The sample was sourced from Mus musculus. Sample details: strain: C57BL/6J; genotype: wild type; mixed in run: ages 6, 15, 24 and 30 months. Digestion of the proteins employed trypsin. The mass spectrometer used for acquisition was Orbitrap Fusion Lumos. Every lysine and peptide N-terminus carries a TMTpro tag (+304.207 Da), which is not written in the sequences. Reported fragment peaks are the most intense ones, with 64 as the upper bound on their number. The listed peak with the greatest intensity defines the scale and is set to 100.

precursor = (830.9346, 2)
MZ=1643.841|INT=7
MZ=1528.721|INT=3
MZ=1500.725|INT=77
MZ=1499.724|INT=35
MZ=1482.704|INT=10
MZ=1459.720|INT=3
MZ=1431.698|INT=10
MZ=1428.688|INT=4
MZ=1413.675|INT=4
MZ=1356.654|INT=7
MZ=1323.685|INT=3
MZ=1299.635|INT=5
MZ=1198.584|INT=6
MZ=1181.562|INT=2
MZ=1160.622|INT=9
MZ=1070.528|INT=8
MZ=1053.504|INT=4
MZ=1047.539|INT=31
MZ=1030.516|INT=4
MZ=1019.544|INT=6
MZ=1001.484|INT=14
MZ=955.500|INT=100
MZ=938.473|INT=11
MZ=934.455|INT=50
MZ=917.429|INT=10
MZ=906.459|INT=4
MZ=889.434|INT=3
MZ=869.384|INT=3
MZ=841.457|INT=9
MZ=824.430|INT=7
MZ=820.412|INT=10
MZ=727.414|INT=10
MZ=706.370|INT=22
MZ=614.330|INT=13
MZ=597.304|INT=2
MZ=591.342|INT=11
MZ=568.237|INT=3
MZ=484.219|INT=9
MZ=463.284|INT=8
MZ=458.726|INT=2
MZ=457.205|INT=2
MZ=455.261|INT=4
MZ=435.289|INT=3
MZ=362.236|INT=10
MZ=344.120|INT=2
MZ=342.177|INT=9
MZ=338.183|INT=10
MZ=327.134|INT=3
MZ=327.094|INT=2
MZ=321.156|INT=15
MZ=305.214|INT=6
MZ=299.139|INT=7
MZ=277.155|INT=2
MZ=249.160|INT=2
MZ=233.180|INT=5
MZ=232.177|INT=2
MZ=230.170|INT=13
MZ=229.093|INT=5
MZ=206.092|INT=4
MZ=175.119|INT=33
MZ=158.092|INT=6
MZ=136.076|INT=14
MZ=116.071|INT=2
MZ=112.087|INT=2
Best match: GTQDNNLLYYR
Probability: 99%
Formula: C67[13C]7H114N18[15N]2O23; Theoretical neutral mass: 1659.8541 Da; Precursor mass error: +0.3 ppm; Intensity explained: 70%; Cleavages seen: 10 of 10; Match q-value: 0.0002; Observed mass: 1659.855 Da; Order taken from the database: none
Matched peaks:
175.119	y1
338.183	y2
614.330	y4
727.414	y5
841.457	y6
955.500	y7
1070.528	y8
1198.584	y9
1299.635	y10
362.236	b1
463.284	b2
591.342	b3
706.370	b4
820.412	b5
934.455	b6
1047.539	b7
1160.622	b8
1323.685	b9
158.092	y1-NH3
321.156	y2-NH3
484.219	y3-NH3
597.304	y4-NH3
824.430	y6-NH3
938.473	y7-NH3
1053.504	y8-NH3
1181.562	y9-NH3
917.429	b6-NH3
1030.516	b7-NH3
435.289	a2
906.459	a6
1019.544	a7
229.093	int(NN)
249.160	int(LY-CO)
277.155	int(LY)
299.139	int(YY-CO)
327.134	int(YY)
342.177	int(NNL)
344.120	int(DNN)
455.261	int(NNLL)
457.205	int(DNNL)
112.087	immonium R-NH3
136.076	immonium Y
305.214	intact tag